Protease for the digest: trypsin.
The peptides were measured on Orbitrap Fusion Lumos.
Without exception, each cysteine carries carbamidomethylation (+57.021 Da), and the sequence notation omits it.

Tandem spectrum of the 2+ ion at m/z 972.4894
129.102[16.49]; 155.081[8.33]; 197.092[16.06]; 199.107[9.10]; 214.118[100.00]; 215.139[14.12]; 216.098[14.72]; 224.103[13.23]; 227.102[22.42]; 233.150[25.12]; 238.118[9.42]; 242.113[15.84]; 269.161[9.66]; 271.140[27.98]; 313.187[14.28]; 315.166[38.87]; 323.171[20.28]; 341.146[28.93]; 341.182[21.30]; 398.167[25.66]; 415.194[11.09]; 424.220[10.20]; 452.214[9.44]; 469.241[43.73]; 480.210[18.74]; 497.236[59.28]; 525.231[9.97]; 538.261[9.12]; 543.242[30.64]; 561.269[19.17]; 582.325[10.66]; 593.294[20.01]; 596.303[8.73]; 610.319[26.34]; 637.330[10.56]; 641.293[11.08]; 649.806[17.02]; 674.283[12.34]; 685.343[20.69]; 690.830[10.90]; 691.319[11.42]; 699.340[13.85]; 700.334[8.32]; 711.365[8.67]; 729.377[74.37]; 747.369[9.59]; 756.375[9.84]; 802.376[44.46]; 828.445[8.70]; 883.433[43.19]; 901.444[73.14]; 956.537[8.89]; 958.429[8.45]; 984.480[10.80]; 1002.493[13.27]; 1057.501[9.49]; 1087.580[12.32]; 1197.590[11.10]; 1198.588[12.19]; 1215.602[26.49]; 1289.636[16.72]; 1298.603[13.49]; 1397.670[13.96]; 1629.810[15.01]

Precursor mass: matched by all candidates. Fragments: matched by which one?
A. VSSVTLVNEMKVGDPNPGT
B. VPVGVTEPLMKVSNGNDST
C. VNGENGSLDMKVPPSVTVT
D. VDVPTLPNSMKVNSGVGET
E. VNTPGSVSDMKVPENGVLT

Candidate E, VNTPGSVSDMKVPENGVLT.

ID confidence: 0.99
Annotation: y2 at 233.150; y7 at 729.377; y8 at 828.445; y9 at 956.537; y10 at 1087.580; y12 at 1289.636; y16 at 1629.810; b2 at 214.118; b3 at 315.166; b5 at 469.241; b12 at 1215.602; y2-H2O at 215.139; y7-H2O at 711.365; y11-NH3++ at 593.294; b2-NH3 at 197.092; b5-NH3 at 452.214; b6-H2O at 538.261; b7-H2O at 637.330; b12-H2O at 1197.590; PGS-H2O internal at 224.103; PGS internal at 242.113; NGV internal at 271.140; PEN internal at 341.146; PGSV internal at 341.182; PENG internal at 398.167; PENGV internal at 497.236; PGSVSD internal at 543.242; PENGVL internal at 610.319; b12-H2O isotope at 1198.588